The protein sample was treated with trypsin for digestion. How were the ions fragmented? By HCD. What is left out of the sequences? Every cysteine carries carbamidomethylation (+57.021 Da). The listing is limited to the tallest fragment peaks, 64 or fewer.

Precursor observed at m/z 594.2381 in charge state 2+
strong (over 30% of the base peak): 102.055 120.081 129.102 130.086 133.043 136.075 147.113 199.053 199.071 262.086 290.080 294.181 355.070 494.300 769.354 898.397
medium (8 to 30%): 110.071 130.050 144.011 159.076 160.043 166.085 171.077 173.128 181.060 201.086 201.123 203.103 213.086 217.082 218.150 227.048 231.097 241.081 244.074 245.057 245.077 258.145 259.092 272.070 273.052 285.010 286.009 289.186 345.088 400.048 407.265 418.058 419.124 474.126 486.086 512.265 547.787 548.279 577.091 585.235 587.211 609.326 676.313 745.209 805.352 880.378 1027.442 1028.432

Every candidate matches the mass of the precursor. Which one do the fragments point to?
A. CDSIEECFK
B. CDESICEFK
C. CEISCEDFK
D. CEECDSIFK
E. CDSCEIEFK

Which one? D, CEECDSIFK. Ion matches (b and y): 3 for A, 3 for B, 5 for C, 10 for D and 3 for E.

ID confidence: 99%
Annotation: 102.055: Imm-E, 120.081: Imm-F, 129.102: y1-H2O+, 130.086: y1-NH3+, 133.043: a1+, 147.113: y1+, 173.128: int(SI-CO), 201.123: int(SI), 231.097: int(EE-CO), 241.081: int(EE-H2O), 259.092: int(EE), 262.086: a2+, 272.070: b2-H2O+, 290.080: b2+, 294.181: y2+, 407.265: y3+, 419.124: b3+, 494.300: y4+, 585.235: prec-H2O++, 609.326: y5+, 769.354: y6+, 898.397: y7+, 1027.442: y8+